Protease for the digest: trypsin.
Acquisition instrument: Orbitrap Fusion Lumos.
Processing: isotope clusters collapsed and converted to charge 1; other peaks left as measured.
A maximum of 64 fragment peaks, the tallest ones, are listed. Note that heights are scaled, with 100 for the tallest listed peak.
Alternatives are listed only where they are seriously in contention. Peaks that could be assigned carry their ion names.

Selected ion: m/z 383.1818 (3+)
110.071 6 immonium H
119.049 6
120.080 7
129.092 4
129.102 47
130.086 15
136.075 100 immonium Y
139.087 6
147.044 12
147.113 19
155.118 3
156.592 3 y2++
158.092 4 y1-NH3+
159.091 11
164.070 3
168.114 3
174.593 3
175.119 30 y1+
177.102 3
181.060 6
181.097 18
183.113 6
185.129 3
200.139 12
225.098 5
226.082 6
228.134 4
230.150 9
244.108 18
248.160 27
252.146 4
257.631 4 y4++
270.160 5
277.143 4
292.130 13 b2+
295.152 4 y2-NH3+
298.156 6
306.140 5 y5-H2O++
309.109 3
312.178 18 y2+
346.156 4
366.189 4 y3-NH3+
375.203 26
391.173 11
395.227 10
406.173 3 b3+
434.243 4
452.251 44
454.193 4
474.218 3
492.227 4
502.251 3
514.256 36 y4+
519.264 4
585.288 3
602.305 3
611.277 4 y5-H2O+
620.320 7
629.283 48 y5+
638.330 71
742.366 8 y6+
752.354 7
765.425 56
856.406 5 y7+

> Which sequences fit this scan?
YQNLDMAHR
Confidence in the match: high
Alternative assignments: nothing close

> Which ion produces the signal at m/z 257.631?
The signal at m/z 257.631 is annotated y4++: the last 4 residues (MAHR), charge 2+.

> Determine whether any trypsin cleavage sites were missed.
It has none.

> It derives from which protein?
RNA-binding protein spenito (nito, Q7KMJ6), residues 361 to 369.

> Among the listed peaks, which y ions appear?
y1, y2, y4, y5, y6 and y7.